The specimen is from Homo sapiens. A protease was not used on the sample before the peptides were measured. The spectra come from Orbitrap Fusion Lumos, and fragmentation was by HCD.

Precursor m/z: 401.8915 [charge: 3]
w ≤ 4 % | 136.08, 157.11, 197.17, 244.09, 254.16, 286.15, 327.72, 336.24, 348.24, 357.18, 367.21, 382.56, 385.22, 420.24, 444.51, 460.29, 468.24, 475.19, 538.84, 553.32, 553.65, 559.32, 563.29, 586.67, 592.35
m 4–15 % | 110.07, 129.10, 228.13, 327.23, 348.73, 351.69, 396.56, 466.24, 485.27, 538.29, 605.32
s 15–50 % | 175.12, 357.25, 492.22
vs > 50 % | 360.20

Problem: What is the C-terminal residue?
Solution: Residue: arginine (R).

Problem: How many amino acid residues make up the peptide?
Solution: 9 residues.

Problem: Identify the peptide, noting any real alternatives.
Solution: KLQDPRQYR
Posterior probability: 99%

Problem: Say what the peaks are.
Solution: 136.08 (immonium Y); 157.11 (y1-H2O); 175.12 (y1); 244.09 (internal QD); 254.16 (internal PR); 351.69 (y5-NH3^2); 357.18 (internal LQD); 360.20 (y5^2); 466.24 (y3); 468.24 (b4-NH3); 485.27 (b4); 538.29 (y8^2); 605.32 (y4-NH3)

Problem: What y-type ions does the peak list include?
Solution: y1, y3, y5 and y8.

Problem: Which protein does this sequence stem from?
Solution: Sickle tail protein homolog (KIAA1217, Q5T5P2), residues 1769 to 1777.

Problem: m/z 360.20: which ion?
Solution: m/z 360.20 is y5^2: the last 5 residues (PRQYR), charge 2+.